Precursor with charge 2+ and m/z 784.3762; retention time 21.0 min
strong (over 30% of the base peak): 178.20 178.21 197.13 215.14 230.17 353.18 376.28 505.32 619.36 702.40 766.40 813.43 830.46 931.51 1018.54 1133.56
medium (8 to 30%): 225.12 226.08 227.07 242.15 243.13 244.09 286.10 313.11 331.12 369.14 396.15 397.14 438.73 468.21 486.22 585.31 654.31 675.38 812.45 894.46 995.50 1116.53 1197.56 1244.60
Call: ELQDSTQM[Oxidation]NEK[TMT6plex]
Match confidence: confident, 99%
Mods: oxidation on M8 and a TMT 6/10/11-plex tag on K11; Theoretical neutral mass: 1566.7398 Da; Bond coverage: 9 of 10; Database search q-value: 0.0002; Source protein: Cullin-2 (Cul2, Q9D4H8); Protein positions: 598-608; Protein's organism: Mus musculus; Observed mass: 1566.738 Da; Residues the ladder does not order: E1-L2
Fragment ions: 215.14 a2 | 225.12 b2-H2O | 230.17 whole tag | 242.15 internal LQ | 243.13 b2 | 244.09 internal QD | 313.11 internal QDS-H2O | 331.12 internal QDS | 353.18 b3-H2O | 376.28 y1 | 438.73 y5-H2O++ | 468.21 b4-H2O | 486.22 b4 | 505.32 y2 | 619.36 y3 | 654.31 y9-H2O++ | 702.40 y4-CH4SO | 766.40 y4 | 830.46 y5-CH4SO | 894.46 y5 | 931.51 y6-CH4SO | 995.50 y6 | 1018.54 y7-CH4SO | 1133.56 y8-CH4SO | 1197.56 y8

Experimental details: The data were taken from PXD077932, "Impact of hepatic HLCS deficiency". The material is from Mus musculus. Recorded for this sample: run type: fraction series; material: liver; genotype: Hlcs floxed; time: 24 h fasted; tmt mix: eGFP-injected control and iCre-injected Hlcs liver knockout; fraction: 24. Proteolysis: trypsin. Spectra were acquired by HCD fragmentation; the instrument was Orbitrap Fusion Lumos.